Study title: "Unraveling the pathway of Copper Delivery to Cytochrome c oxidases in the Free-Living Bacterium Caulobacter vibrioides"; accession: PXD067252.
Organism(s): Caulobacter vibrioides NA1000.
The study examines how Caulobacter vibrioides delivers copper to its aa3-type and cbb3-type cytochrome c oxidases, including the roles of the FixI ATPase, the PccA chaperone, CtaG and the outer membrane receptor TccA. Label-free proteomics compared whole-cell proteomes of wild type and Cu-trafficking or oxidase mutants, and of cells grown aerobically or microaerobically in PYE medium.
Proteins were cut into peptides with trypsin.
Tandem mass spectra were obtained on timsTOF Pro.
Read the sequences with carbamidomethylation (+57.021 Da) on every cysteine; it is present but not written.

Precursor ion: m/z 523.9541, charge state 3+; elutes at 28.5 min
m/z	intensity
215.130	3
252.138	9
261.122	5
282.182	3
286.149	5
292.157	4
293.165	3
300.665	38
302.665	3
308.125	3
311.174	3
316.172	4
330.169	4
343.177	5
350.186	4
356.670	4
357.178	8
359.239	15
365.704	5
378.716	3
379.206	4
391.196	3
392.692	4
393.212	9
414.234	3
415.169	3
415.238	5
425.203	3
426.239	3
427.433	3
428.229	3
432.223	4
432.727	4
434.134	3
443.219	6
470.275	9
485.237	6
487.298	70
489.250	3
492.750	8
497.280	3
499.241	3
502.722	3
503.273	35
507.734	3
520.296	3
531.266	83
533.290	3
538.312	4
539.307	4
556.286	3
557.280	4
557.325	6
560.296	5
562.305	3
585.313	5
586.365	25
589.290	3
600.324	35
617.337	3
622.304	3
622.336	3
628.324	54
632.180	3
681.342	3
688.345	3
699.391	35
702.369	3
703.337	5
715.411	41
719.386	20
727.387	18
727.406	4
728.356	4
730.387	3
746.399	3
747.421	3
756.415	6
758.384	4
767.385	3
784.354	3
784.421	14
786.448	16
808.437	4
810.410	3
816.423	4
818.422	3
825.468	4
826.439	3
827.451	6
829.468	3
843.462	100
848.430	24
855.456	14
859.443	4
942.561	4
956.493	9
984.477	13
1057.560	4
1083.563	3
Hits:
  GRPGYPVGAEVQAIR: high, 99%
Elemental formula: C69H112N22O20 | Monoisotopic mass: 1568.8423 Da | Error: -1.2 ppm | Matched intensity: 65% | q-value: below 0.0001 | From protein: Leucyl aminopeptidase (CCNA_03032, A0A0H3CDR6) | Location: 440-454 | Species: Caulobacter vibrioides | Precursor neutral mass: 1568.840 Da
Assignments:
y8: 843.462
b5: 531.266
y4: 487.298
b6: 628.324
y6: 715.411
a7: 699.391
a6: 600.324
a5: 503.273
y5: 586.365
b7: 727.387
y7: 786.448
y3: 359.239
b8: 784.421
b9: 855.456
b10: 984.477
y4-NH3: 470.275
a10: 956.493
internal-EVQ: 357.178
b10²⁺: 492.750
a9: 827.451
a8: 756.415
internal-YP: 261.122
y8-H2O: 825.468
y10²⁺: 520.296
y8-NH3: 826.439
b11: 1083.563
b9²⁺: 428.229
b8-NH3: 767.385